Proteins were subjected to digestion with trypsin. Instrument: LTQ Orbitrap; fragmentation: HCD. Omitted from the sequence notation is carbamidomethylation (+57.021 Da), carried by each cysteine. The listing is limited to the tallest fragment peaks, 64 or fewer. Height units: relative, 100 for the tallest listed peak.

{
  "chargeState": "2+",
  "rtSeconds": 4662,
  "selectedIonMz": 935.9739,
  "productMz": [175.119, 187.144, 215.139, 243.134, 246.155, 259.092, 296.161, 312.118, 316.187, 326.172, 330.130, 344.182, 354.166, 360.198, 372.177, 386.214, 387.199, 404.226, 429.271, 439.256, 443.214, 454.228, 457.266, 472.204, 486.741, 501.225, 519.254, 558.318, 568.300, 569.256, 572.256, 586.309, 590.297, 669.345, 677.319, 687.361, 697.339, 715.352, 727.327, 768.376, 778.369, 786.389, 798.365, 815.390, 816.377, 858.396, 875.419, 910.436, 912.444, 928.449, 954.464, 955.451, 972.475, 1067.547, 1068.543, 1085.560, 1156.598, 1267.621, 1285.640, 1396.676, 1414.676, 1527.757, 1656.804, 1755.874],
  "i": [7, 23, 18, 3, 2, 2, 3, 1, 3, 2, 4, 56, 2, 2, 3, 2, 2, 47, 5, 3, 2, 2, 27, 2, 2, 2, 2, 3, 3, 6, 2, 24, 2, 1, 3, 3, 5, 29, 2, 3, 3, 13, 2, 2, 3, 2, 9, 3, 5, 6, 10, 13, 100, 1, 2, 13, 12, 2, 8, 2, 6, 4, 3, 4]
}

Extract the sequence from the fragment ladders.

A neutral mass of 1869.933 Da follows from the precursor at m/z 935.9739 with charge 2+.

The y series goes from the C-terminus, and its starting value is water plus a proton (19.018):
y1 175.119: +156.101 = R
y2 246.155: +71.036 = A
y4 404.226: +158.071 = a gap, perhaps A + S, or G + T
y5 519.254: +115.028 = D
y7 677.319: +158.065 = a gap, perhaps A + S, or G + T
y8 778.369: +101.050 = T
y9 875.419: +97.050 = P
y10 972.475: +97.056 = P
y11 1085.560: +113.085 = L/I
y12 1156.598: +71.038 = A
y13 1285.640: +129.042 = E
y14 1414.676: +129.036 = E
y15 1527.757: +113.081 = L/I
y16 1656.804: +129.047 = E
y17 1755.874: +99.070 = V
From the final y ion to the whole peptide (MH+): 115.07 = S with the terminal +28.03

b series, reading in from the N-terminus, initial value a proton (1.007):
b2 215.139: +214.132 = a gap, perhaps L/I + T
b3 344.182: +129.043 = E
b4 457.266: +113.084 = L/I
b5 586.309: +129.043 = E
b6 715.352: +129.043 = E
b7 786.389: +71.037 = A

So far the sequence reads [Dimethyl]-SVELEEALPPT<158.065>D<158.071>AR, with masses in place of the unread parts. L stands for leucine or isoleucine, which have the same mass.

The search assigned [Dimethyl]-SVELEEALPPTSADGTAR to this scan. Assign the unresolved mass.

- SA: calculated 158.069, observed 158.065
- GT: calculated 158.069, observed 158.071
Calculated mass 1869.932 Da; observed 1869.933 Da.

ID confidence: 0.90
Identified fragments: {"y10": 972.475, "b3": 344.182, "y4": 404.226, "b6": 715.352, "b4": 457.266, "b5": 586.309, "a2": 187.144, "b2": 215.139, "y11": 1085.560, "b7": 786.389, "y10-NH3": 955.451, "y12": 1156.598, "y10-H2O": 954.464, "y9": 875.419, "y13": 1285.640, "y1": 175.119, "internal PPTSAD": 569.256, "y14": 1414.676, "b6-H2O": 697.339, "a4": 429.271, "y15": 1527.757, "y17": 1755.874, "internal EEA": 330.130, "internal EL": 243.134, "y8": 778.369, "b5-H2O": 568.300, "a5": 558.318, "y16": 1656.804, "a6": 687.361, "b7-H2O": 768.376, "y7": 677.319, "internal PPT": 296.161, "a3": 316.187, "internal ELE": 372.177, "b4-H2O": 439.256, "y5": 519.254, "internal EE": 259.092, "internal ELE-H2O": 354.166, "y14-H2O": 1396.676, "y10++": 486.741, "y9-NH3": 858.396, "b3-H2O": 326.172, "internal PTSAD": 472.204, "y4-H2O": 386.214, "y4-NH3": 387.199, "internal LEEA": 443.214, "y13-H2O": 1267.621, "y2": 246.155, "y11-NH3": 1068.543, "internal PPTSA": 454.228, "internal EEA-H2O": 312.118, "y11-H2O": 1067.547}